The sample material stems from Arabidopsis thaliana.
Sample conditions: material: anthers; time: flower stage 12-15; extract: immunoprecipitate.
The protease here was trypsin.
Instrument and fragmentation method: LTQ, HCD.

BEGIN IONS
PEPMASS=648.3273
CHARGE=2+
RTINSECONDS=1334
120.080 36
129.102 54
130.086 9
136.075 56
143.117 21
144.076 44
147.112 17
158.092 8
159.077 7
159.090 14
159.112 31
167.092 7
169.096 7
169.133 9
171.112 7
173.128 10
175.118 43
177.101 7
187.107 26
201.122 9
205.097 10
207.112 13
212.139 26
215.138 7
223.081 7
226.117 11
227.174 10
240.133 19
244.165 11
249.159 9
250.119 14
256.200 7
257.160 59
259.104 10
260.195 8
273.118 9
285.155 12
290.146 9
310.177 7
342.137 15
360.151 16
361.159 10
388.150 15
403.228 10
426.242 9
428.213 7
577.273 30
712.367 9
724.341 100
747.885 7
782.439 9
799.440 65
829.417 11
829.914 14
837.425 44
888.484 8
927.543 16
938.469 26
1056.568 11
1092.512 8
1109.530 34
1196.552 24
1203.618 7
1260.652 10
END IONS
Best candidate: VSGNTIFC[+71.0371]LDR - fairly high, 90%
Theoretical neutral mass: 1294.6340 Da | Matched intensity: 38% | Bonds covered: 8 of 10 | Neutral mass: 1294.640 Da
Peak assignments: {"Imm-F": 120.08, "y1-NH3": 158.09, "a2": 159.11, "b2-H2O": 169.10, "y1": 175.12, "b2": 187.11, "b3-H2O": 226.12, "internal-SGN": 259.10, "y2-NH3": 273.12, "y2": 290.15, "internal-SGNT": 360.15, "y3": 403.23, "y4": 577.27, "y5": 724.34, "y6": 837.43, "y7": 938.47, "y9-NH3": 1092.51, "y9": 1109.53}